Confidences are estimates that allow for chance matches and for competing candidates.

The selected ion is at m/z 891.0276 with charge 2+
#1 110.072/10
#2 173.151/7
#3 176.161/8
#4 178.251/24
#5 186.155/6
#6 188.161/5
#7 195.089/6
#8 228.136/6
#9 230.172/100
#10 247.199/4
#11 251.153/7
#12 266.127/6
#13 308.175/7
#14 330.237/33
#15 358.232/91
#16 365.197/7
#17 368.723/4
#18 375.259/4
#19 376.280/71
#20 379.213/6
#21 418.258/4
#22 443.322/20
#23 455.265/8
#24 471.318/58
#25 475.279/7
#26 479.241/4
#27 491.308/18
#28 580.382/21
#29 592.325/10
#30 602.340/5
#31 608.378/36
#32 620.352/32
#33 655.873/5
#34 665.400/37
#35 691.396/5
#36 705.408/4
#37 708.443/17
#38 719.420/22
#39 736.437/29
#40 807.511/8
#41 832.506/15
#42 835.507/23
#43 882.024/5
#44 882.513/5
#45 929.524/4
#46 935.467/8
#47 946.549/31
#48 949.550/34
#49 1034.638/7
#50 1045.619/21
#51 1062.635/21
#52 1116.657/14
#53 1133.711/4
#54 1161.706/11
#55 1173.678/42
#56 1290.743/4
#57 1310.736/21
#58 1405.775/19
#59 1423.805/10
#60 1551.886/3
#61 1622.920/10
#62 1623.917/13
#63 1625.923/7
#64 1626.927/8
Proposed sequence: [+229.1629]-QLHGAVNLVEDK[+229.1629]
Confidence: 99%
Mods: a TMT 6/10/11-plex tag on the N-terminus and a TMT 6/10/11-plex tag on K12
Monoisotopic mass: 1780.0249 Da
Precursor error: +8.8 ppm
Cleavages seen: 11 of 11
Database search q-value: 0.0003
Protein match: Ribosomal silencing factor RsfS (rsfS, B8FUR4)
Organism: Desulfitobacterium hafniense
Fragment annotation:
#1 110.072/10 <imm. H>
#2 173.151/7 <unknown>
#3 176.161/8 <unknown>
#4 178.251/24 <unknown>
#5 186.155/6 <unknown>
#6 188.161/5 <unknown>
#7 195.089/6 <internal HG>
#8 228.136/6 <internal NL>
#9 230.172/100 <whole tag>
#10 247.199/4 <unknown>
#11 251.153/7 <internal LH>
#12 266.127/6 <internal HGA>
#13 308.175/7 <internal LHG>
#14 330.237/33 <a1>
#15 358.232/91 <b1>
#16 365.197/7 <internal HGAV>
#17 368.723/4 <unknown>
#18 375.259/4 <unknown>
#19 376.280/71 <y1>
#20 379.213/6 <internal LHGA>
#21 418.258/4 <b6²⁺>
#22 443.322/20 <a2>
#23 455.265/8 <unknown>
#24 471.318/58 <b2>
#25 475.279/7 <b7²⁺>
#26 479.241/4 <unknown>
#27 491.308/18 <y2>
#28 580.382/21 <a3>
#29 592.325/10 <unknown>
#30 602.340/5 <y3-H2O>
#31 608.378/36 <b3>
#32 620.352/32 <y3>
#33 655.873/5 <y10²⁺>
#34 665.400/37 <b4>
#35 691.396/5 <unknown>
#36 705.408/4 <unknown>
#37 708.443/17 <a5>
#38 719.420/22 <y4>
#39 736.437/29 <b5>
#40 807.511/8 <a6>
#41 832.506/15 <y5>
#42 835.507/23 <b6>
#43 882.024/5 <precursor-H2O²⁺>
#44 882.513/5 <precursor-NH3²⁺>
#45 929.524/4 <y6-NH3>
#46 935.467/8 <unknown>
#47 946.549/31 <y6>
#48 949.550/34 <b7>
#49 1034.638/7 <a8>
#50 1045.619/21 <y7>
#51 1062.635/21 <b8>
#52 1116.657/14 <y8>
#53 1133.711/4 <a9>
#54 1161.706/11 <b9>
#55 1173.678/42 <y9>
#56 1290.743/4 <b10>
#57 1310.736/21 <y10>
#58 1405.775/19 <b11>
#59 1423.805/10 <unknown>
#60 1551.886/3 <unknown>
#61 1622.920/10 <unknown>
#62 1623.917/13 <unknown>
#63 1625.923/7 <unknown>
#64 1626.927/8 <unknown>

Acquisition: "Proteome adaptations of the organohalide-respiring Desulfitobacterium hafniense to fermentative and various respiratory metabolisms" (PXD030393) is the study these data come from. Source organism: Desulfitobacterium hafniense DCB-2. Experimental condition: strain: DCB-2; material: cells; extract: OFF-Gel peptide fraction; fraction: 05. The peptides come from proteins digested with trypsin. Note that the data were acquired on Orbitrap Fusion Lumos with HCD fragmentation.